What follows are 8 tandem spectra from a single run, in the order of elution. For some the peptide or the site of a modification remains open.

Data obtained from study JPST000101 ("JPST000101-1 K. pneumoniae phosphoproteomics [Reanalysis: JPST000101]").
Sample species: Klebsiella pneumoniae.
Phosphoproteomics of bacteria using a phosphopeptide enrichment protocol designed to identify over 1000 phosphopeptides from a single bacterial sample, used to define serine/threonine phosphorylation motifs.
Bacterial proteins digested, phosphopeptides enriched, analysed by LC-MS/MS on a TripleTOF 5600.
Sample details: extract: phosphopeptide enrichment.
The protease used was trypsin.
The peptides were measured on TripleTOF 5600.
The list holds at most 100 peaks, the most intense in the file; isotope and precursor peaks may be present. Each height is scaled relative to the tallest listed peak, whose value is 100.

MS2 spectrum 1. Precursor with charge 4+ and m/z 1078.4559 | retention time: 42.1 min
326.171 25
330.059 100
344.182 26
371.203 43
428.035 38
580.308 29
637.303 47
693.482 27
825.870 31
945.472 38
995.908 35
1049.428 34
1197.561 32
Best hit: ELTVHHIDHDHSNNPEDGSNWEM[+15.9949]LC[+57.0215]LYC[+57.0215]HDHEHSK via the M+2 peak
How sure: very low
Next best: ELTVHHIDHDHSN[+0.9840]NPEDGSNWEM[+15.9949]LC[+57.0215]LYC[+57.0215]HDHEHSK via the M+1 peak, very low; ELTVHHIDHDHSNN[+0.9840]PEDGSNWEM[+15.9949]LC[+57.0215]LYC[+57.0215]HDHEHSK via the M+1 peak, very low
Either deamidation, or the instrument picked a heavier isotope.
Labelled peaks, assuming the first:
- y5, 637.303
- y3, 371.203
- b8, 945.472
- y8, 1049.428
- b10, 1197.561
- b5, 580.308
- b3, 344.182
- b3-H2O, 326.171

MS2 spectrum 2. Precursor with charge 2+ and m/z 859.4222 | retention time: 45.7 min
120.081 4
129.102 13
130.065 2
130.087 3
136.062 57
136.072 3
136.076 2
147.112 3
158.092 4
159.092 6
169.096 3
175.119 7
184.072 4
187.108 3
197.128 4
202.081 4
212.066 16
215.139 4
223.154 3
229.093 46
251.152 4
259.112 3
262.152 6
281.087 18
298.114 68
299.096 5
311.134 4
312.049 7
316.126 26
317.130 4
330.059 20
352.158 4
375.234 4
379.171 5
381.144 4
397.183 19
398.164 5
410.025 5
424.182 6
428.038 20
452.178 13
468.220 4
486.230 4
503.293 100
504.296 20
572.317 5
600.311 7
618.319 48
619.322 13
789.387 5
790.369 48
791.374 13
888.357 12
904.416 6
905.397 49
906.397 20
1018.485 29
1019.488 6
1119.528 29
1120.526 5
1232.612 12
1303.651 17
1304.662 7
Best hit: DNSVALTINGDN[+0.9840]GAISR
How sure: very high
Error: +1.2 ppm | Stretches of unproven order: D1-L6, T7-I8, G10-D11, G13-A14
Labelled peaks:
- y5, 503.293
- y8, 790.369
- y6, 618.319
- y5 13C, 504.296
- b2-H2O, 212.066
- y8 13C, 791.374
- y6 13C, 619.322
- y1, 175.119
- b6, 600.311
- y9, 904.416
- y2, 262.152
- b4-H2O, 398.164
- b3-H2O, 299.096
- a2, 202.081
- y3, 375.234
- y1-NH3, 158.092

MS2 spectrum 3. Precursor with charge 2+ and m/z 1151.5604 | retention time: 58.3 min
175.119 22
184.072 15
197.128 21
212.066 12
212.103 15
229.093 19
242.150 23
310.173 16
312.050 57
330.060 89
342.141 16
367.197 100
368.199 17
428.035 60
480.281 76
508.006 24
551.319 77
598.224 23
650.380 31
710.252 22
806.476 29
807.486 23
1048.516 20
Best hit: NNGTNNFYTANLGN[+0.9840]GVVAIGYK
How sure: moderate
Next best: NNGTNNFYTAN[+0.9840]LGNGVVAIGYK, very low
Labelled peaks, assuming the first:
- y3, 367.197
- y5, 551.319
- y4, 480.281
- y6, 650.380
- y8, 806.476
- internal AIG, 242.150
- y8 13C, 807.486
- b6-NH3, 598.224
- b2, 229.093
- y3 13C, 368.199
- y2, 310.173
- b2-NH3, 212.066

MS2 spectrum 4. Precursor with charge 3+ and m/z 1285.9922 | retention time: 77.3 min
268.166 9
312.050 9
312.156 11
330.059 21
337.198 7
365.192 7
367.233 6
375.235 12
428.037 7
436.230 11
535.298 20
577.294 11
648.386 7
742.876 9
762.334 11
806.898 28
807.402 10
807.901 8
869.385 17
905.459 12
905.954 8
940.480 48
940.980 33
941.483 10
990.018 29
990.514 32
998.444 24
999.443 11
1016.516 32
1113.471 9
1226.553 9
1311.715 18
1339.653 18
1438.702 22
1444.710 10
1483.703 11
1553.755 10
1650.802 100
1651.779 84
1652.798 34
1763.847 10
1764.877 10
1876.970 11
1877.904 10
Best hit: GLGHAVLC[+57.0215]AHPVVGDEPVAVILPDVILDEYESDLSR via the M+1 peak
How sure: very high
Stretches of unproven order: G1-H4, C8-H10, P11-V13, G14-E16, P17-A19, Y30-E31, S32-D33, L34-R36
Labelled peaks:
- y14, 1650.802
- b19²⁺, 940.480
- b19²⁺ 13C, 940.980
- b20²⁺ 13C, 990.514
- b10, 1016.516
- b20²⁺, 990.018
- b16²⁺, 806.898
- y8, 998.444
- y12, 1438.702
- b6, 535.298
- y11, 1339.653
- b13, 1311.715
- y7, 869.385
- y3, 375.235
- b5, 436.230
- y5, 577.294
- y16, 1876.970
- y8 13C, 999.443
- internal PDV, 312.156
- y15, 1763.847
- b16²⁺ 13C, 807.402
- y13, 1553.755
- b19²⁺ 13C2, 941.483
- internal PVA, 268.166
- y10, 1226.553
- y9, 1113.471
- b16²⁺ 13C2, 807.901
- b7, 648.386
- a4, 337.198
- b4, 365.192
- internal PVAV, 367.233

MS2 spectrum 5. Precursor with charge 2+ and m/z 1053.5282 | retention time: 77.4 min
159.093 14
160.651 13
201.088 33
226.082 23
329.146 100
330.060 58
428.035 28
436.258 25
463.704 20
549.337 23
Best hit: AEQIWEEGSDEVLALAFAK
How sure: low
Labelled peaks:
- b3, 329.146
- b2, 201.088
- y4, 436.258
- y5, 549.337
- imm. W, 159.093

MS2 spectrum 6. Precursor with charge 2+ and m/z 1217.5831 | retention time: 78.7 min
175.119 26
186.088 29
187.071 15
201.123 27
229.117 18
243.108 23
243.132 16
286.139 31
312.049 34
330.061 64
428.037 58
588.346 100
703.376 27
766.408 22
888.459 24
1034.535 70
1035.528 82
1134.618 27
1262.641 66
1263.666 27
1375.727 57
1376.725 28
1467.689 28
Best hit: DLGIEDN[+0.9840]DWIEVFNANGALTAR
How sure: low
Next best: DLGIEDNDWIEVFNANGALTAR via the M+1 peak, very low; DLGIEDNDWIEVFNAN[+0.9840]GALTAR, very low
Either deamidation, or the instrument picked a heavier isotope.
Labelled peaks, assuming the first:
- y6, 588.346
- y10, 1034.535
- y12, 1262.641
- y13, 1375.727
- b3, 286.139
- internal NA, 186.088
- y13 13C, 1376.725
- a2, 201.123
- y1, 175.119
- internal ANG, 243.108
- b2, 229.117
- internal IE, 243.132

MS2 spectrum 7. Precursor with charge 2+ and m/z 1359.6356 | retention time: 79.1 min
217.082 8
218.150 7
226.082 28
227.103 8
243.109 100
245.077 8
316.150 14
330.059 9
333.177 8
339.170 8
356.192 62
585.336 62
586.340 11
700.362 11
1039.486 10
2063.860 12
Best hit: NQILTEEQYLDALEEFGDEFDAK via the M+1 peak
How sure: low
Labelled peaks:
- b2, 243.109
- b3, 356.192
- b2-NH3, 226.082
- y3-NH3, 316.150
- internal DE-CO, 217.082
- internal DE, 245.077
- y3, 333.177
- b3-NH3, 339.170
- y2, 218.150

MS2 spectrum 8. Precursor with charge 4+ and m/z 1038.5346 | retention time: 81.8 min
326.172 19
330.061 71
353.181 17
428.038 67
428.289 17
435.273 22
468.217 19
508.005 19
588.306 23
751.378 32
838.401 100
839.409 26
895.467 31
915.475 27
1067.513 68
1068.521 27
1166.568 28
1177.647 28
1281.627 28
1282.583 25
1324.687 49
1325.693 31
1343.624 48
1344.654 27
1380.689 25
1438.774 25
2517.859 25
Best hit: SAVTEGALVQNGQTTALATVQQLDPIYVDVTQSSNDFLR via the M+1 peak
How sure: low
Next best: SAVTEGALVQN[+0.9840]GQTTALATVQQLDPIYVDVTQSSNDFLR, very low
Either deamidation, or the instrument picked a heavier isotope.
Labelled peaks, assuming the first:
- y7, 838.401
- y9, 1067.513
- y6, 751.378
- y11, 1281.627
- y10, 1166.568
- y9 13C, 1068.521
- y7 13C, 839.409
- y12, 1380.689
- internal PIYVD, 588.306
- y3, 435.273
- internal LDP, 326.172